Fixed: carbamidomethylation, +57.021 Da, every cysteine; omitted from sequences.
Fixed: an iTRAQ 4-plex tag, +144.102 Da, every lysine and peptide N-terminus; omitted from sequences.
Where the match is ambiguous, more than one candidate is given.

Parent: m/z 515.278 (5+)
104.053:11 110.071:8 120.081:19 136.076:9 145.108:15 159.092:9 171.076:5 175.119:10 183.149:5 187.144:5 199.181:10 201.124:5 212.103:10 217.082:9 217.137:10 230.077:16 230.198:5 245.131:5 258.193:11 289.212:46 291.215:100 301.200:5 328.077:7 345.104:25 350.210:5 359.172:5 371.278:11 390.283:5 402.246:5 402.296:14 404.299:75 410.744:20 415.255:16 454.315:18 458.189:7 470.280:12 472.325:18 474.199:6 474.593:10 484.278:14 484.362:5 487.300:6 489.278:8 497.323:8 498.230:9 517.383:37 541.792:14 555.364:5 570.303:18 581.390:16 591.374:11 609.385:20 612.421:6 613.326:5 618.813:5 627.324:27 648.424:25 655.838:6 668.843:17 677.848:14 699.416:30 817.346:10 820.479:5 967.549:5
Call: IITHPNFN[Deamidated]GNTLDNDIMLIK [0.98]
Explained intensity: 68%; Bond coverage: 14 of 19; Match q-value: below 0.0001; Source protein: Trypsin (P00761); Measured neutral mass: 2571.354 Da
Labelled peaks: 291.22 -> y1, 404.30 -> y2, 517.38 -> y3, 648.42 -> y4, 258.19 -> b1, 371.28 -> b2, 472.33 -> b3, 609.39 -> b4, 820.48 -> b6, 410.74 -> b6(2+), 967.55 -> b7, 484.28 -> b7(2+), 541.79 -> b8(2+), 570.30 -> b9(2+), 627.32 -> b10(2+), 677.85 -> b11(2+), 454.32 -> b3-H2O, 591.37 -> b4-H2O, 618.81 -> b10-NH3(2+), 668.84 -> b11-H2O(2+), 230.20 -> a1, 581.39 -> a4, 212.10 -> internal-PN, 217.14 -> internal-IM-CO, 230.08 -> internal-DN, 245.13 -> internal-IM, 345.10 -> internal-DND, 359.17 -> internal-PNF, 458.19 -> internal-LDND, 474.20 -> internal-PNFN[Deamidated], 104.05 -> immonium M, 110.07 -> immonium H, 120.08 -> immonium F, 145.11 -> intact tag

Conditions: Origin (species): Mus musculus. The protein sample was treated with trypsin for digestion. Tandem mass spectra were obtained on Q Exactive.